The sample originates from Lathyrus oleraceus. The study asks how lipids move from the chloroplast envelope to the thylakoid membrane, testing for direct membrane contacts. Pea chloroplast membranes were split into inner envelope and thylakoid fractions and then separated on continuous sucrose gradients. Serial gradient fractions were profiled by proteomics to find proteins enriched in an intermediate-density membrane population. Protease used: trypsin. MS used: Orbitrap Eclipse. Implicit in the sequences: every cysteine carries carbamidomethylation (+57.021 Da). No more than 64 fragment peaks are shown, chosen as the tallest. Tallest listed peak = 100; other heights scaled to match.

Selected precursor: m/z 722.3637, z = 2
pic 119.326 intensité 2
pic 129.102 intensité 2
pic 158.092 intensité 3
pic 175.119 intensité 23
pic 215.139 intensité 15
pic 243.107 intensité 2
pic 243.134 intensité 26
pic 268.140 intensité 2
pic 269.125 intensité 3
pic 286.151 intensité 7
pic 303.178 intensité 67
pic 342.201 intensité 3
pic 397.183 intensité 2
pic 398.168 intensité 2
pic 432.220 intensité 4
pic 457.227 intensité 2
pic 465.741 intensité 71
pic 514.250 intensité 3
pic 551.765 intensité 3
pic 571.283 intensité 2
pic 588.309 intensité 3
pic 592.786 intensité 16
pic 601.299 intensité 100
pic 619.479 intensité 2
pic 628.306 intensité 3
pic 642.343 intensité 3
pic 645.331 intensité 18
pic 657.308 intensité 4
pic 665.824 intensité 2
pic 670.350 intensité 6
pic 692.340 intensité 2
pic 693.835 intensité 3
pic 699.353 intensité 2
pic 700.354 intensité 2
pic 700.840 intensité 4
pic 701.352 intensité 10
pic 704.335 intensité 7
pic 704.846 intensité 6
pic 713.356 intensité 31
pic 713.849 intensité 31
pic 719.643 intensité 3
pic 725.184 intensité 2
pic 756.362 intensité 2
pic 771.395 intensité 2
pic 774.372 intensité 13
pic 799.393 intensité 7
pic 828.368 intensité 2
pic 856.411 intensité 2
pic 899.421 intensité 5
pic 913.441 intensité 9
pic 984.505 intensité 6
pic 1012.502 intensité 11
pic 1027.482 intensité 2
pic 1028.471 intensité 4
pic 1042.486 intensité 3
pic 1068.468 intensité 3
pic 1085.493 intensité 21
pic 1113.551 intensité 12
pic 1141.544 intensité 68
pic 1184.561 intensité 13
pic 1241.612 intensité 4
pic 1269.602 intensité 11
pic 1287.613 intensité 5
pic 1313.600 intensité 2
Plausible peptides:
1) LEVGDREGGVEQR, probability 0.99
Mods: none | Chemical formula: C58H98N20O23 | Precursor error: +1.0 ppm | Explained intensity: 89% | Bonds covered: 11 of 12 | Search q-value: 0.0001
Fragment assignments:
pic 119.326 intensité 2 [unknown]
pic 129.102 intensité 2 [unknown]
pic 158.092 intensité 3 [y1-NH3]
pic 175.119 intensité 23 [y1]
pic 215.139 intensité 15 [a2]
pic 243.107 intensité 2 [unknown]
pic 243.134 intensité 26 [b2]
pic 268.140 intensité 2 [unknown]
pic 269.125 intensité 3 [unknown]
pic 286.151 intensité 7 [y2-NH3]
pic 303.178 intensité 67 [y2]
pic 342.201 intensité 3 [b3]
pic 397.183 intensité 2 [unknown]
pic 398.168 intensité 2 [unknown]
pic 432.220 intensité 4 [y3]
pic 457.227 intensité 2 [unknown]
pic 465.741 intensité 71 [y8++]
pic 514.250 intensité 3 [b5]
pic 551.765 intensité 3 [y10++]
pic 571.283 intensité 2 [unknown]
pic 588.309 intensité 3 [y5]
pic 592.786 intensité 16 [y11-NH3++]
pic 601.299 intensité 100 [y11++]
pic 619.479 intensité 2 [unknown]
pic 628.306 intensité 3 [y6-NH3]
pic 642.343 intensité 3 [unknown]
pic 645.331 intensité 18 [y6]
pic 657.308 intensité 4 [y12-NH3++]
pic 665.824 intensité 2 [y12++]
pic 670.350 intensité 6 [b6]
pic 692.340 intensité 2 [unknown]
pic 693.835 intensité 3 [unknown]
pic 699.353 intensité 2 [unknown]
pic 700.354 intensité 2 [unknown]
pic 700.840 intensité 4 [unknown]
pic 701.352 intensité 10 [unknown]
pic 704.335 intensité 7 [unknown]
pic 704.846 intensité 6 [unknown]
pic 713.356 intensité 31 [prec-H2O++]
pic 713.849 intensité 31 [prec-NH3++]
pic 719.643 intensité 3 [unknown]
pic 725.184 intensité 2 [unknown]
pic 756.362 intensité 2 [y7-H2O]
pic 771.395 intensité 2 [a7]
pic 774.372 intensité 13 [y7]
pic 799.393 intensité 7 [b7]
pic 828.368 intensité 2 [unknown]
pic 856.411 intensité 2 [b8]
pic 899.421 intensité 5 [unknown]
pic 913.441 intensité 9 [b9]
pic 984.505 intensité 6 [a10]
pic 1012.502 intensité 11 [b10]
pic 1027.482 intensité 2 [y9-H2O]
pic 1028.471 intensité 4 [y9-NH3]
pic 1042.486 intensité 3 [unknown]
pic 1068.468 intensité 3 [unknown]
pic 1085.493 intensité 21 [y10-NH3]
pic 1113.551 intensité 12 [a11]
pic 1141.544 intensité 68 [b11]
pic 1184.561 intensité 13 [y11-NH3]
pic 1241.612 intensité 4 [a12]
pic 1269.602 intensité 11 [b12]
pic 1287.613 intensité 5 [unknown]
pic 1313.600 intensité 2 [y12-NH3]